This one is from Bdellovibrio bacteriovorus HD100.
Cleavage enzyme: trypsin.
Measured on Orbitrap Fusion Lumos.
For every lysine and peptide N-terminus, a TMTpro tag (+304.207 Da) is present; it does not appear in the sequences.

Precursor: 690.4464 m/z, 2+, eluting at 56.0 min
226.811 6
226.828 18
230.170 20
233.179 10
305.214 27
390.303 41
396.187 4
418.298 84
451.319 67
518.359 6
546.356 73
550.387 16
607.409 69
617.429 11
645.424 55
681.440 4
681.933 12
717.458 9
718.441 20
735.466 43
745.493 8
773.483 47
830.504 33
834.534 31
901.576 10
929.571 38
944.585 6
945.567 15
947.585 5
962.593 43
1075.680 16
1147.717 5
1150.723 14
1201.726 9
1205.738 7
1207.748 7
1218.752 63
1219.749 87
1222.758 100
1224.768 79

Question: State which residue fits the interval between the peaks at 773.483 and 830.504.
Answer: Between the peaks lies a gap of 57.021, matching glycine (G), for which the residue mass is 57.021.

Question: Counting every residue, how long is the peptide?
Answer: Length: 7 residues.

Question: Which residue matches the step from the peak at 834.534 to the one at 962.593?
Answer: The spacing of 128.059 matches glutamine (Q), whose residue mass is 128.059.

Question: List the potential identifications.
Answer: IQVQGVK
Confidence in the match: near certain

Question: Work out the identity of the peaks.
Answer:
451.32 → y(1)
550.39 → y(2)
607.41 → y(3)
735.47 → y(4)
834.53 → y(5)
962.59 → y(6)
418.30 → b(1)
546.36 → b(2)
645.42 → b(3)
773.48 → b(4)
830.50 → b(5)
929.57 → b(6)
717.46 → y(4)-H2O
718.44 → y(4)-NH3
945.57 → y(6)-NH3
390.30 → a(1)
518.36 → a(2)
617.43 → a(3)
745.49 → a(4)
901.58 → a(6)
681.44 → p-H2O^2+
681.93 → p-NH3^2+
305.21 → tag ion

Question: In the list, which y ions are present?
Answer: y1, y2, y3, y4, y5 and y6.